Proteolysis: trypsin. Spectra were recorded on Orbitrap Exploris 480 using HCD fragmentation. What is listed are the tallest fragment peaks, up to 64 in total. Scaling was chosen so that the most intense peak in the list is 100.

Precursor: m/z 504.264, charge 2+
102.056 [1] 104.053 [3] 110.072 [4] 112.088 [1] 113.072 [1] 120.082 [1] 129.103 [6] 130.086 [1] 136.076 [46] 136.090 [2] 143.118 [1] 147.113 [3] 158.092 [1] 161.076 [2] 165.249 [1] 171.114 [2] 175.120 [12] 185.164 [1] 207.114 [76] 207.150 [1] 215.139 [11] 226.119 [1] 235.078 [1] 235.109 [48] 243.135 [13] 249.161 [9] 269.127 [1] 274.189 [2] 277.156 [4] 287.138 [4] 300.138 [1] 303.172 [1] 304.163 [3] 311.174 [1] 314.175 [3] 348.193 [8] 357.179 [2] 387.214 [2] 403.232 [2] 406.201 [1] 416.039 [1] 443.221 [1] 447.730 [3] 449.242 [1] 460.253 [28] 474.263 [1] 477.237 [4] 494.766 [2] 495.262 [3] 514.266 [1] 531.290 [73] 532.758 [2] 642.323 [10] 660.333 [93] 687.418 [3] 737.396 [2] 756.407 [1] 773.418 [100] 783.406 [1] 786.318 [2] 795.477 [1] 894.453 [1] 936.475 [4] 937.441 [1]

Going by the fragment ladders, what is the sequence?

For precursor m/z 504.264 and charge 2+: neutral mass 1006.513 Da.

y ladder from the C-terminus, baseline water + proton = 19.018:
y1 175.120: +156.102 = R
y2 304.163: +129.043 = E
y3 403.232: +99.069 = V
y4 460.253: +57.021 = G
y5 531.290: +71.037 = A
y6 660.333: +129.043 = E
y7 773.418: +113.085 = L/I
y8 936.475: +163.057 = Y
Going from the last y ion to the whole peptide (MH+): 71.05 = A

b-ion series, N-terminus onward, starting at 1.007 (a proton):
b2 235.109: +234.102 = a mass that would fit A + Y, or F + S, or H + P
b3 348.193: +113.084 = L/I
b4 477.237: +129.044 = E

The match is the peptide AYLEAGVER. Its calculated mass is 1006.508 Da. The ladders do not distinguish L from I.

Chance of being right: 0.99
Peaks accounted for:
| m/z | ion |
|---|---|
| 773.418 | y7 |
| 660.333 | y6 |
| 207.114 | a2 |
| 531.290 | y5 |
| 235.109 | b2 |
| 136.076 | Y immonium |
| 460.253 | y4 |
| 243.135 | int LE |
| 175.120 | y1 |
| 215.139 | int LE-CO |
| 642.323 | y6-H2O |
| 249.161 | int YL-CO |
| 348.193 | b3 |
| 287.138 | y2-NH3 |
| 936.475 | y8 |
| 477.237 | b4 |
| 277.156 | int YL |
| 314.175 | int LEA |
| 304.163 | y2 |
| 495.262 | precursor-H2O++ |
| 403.232 | y3 |
| 387.214 | y7++ |
| 357.179 | int EAGV |
| 406.201 | int YLE |
| 449.242 | a4 |
| 102.056 | E immonium |
| 514.266 | y5-NH3 |
| 158.092 | y1-NH3 |
| 112.088 | R-NH3 immonium |